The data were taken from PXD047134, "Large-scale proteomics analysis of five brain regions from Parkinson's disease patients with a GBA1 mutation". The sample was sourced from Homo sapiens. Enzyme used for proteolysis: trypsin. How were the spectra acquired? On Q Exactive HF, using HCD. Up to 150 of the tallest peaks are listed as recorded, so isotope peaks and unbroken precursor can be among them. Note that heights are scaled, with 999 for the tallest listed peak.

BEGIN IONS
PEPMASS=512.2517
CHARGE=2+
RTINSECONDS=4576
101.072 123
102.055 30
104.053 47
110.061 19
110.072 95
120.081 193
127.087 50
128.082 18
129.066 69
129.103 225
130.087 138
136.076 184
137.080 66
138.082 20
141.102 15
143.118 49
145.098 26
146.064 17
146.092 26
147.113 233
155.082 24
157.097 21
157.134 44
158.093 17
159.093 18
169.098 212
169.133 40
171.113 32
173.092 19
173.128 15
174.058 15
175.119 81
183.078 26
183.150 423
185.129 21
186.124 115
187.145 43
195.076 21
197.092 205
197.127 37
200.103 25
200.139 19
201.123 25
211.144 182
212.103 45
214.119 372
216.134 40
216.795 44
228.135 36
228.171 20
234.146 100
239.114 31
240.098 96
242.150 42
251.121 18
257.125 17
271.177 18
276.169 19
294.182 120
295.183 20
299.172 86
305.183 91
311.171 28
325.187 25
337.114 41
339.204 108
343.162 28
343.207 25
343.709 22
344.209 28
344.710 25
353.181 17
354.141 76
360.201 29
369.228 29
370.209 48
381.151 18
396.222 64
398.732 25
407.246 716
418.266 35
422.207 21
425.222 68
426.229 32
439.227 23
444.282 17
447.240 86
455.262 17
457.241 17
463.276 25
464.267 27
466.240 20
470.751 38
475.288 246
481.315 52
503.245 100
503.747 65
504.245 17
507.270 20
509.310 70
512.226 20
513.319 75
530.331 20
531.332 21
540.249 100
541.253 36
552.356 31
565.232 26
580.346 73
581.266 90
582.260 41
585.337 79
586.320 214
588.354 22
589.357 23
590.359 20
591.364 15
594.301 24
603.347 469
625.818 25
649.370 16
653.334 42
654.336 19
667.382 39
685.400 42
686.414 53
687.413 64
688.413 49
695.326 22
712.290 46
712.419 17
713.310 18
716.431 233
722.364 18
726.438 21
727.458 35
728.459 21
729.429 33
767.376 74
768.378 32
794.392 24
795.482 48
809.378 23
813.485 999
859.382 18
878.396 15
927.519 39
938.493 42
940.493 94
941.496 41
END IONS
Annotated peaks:
101.072,a1
104.053,Imm-M
120.081,Imm-F
129.103,y1-H2O
130.087,y1-NH3
147.113,y1
239.114,b2-H2O
240.098,b2-NH3
257.125,b2
276.169,y2-H2O
294.182,y2
295.183,y2 13C
354.141,b3-NH3
425.222,y3
426.229,y3 13C
466.240,b4-H2O
503.245,prec-H2O^2
503.747,prec-H2O^2 13C
504.245,prec-H2O^2 13C2
540.249,y4
541.253,y4 13C
581.266,b5-H2O
653.334,y5
654.336,y5 13C
767.376,y6
768.378,y6 13C
859.382,b7-H2O
Peptide matches:
- QQNLDMFK 0.99
Elemental formula: C44H70N12O14S
Explained intensity: 19%
Backbone bonds with an ion: 6 of 7
Taxon: Homo sapiens
Neutral mass: 1022.489 Da
Residues the ladder does not order: none